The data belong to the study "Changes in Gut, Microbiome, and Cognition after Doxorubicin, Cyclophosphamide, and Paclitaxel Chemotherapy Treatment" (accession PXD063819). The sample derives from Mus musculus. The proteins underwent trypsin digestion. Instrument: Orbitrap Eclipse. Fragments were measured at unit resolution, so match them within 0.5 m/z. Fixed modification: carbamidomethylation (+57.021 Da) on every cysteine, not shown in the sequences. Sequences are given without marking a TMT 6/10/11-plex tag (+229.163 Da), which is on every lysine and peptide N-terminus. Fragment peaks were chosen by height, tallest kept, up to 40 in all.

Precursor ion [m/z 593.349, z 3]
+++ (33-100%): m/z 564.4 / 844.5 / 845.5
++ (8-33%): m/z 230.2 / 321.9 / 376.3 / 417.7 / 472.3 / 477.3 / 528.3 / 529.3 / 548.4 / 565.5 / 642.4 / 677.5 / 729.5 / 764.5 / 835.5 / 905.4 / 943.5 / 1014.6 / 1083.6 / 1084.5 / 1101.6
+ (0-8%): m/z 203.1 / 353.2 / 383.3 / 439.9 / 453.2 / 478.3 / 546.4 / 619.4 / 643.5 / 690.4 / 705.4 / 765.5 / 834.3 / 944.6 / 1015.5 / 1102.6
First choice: LEGLSDVASISTK, probability 99%
Chemical formula: C72[13C]8H138N16[15N]2O26; Matched intensity: 81%; Bonds covered: 11 of 12; Organism: Mus musculus; Order taken from the database: L1-E2
Fragment matches:
| m/z | ion |
|---|---|
| 844.5 | b(6) |
| 564.4 | y(3) |
| 845.5 | b(6) 13C |
| 376.3 | y(1) |
| 477.3 | y(2) |
| 1083.6 | b(9)-H2O |
| 529.3 | b(3) |
| 642.4 | b(4) |
| 943.5 | b(7) |
| 764.5 | y(5) |
| 565.5 | y(3) 13C |
| 1084.5 | b(9)-H2O 13C |
| 677.5 | y(4) |
| 1014.6 | b(8) |
| 472.3 | b(2) |
| 835.5 | y(6) |
| 729.5 | b(5) |
| 1101.6 | b(9) |
| 321.9 | b(4)++ |
| 546.4 | y(3)-H2O |
| 765.5 | y(5) 13C |
| 944.6 | b(7) 13C |
| 478.3 | y(2) 13C |
| 1015.5 | b(8) 13C |
| 643.5 | b(4) 13C |
| 1102.6 | b(9) 13C |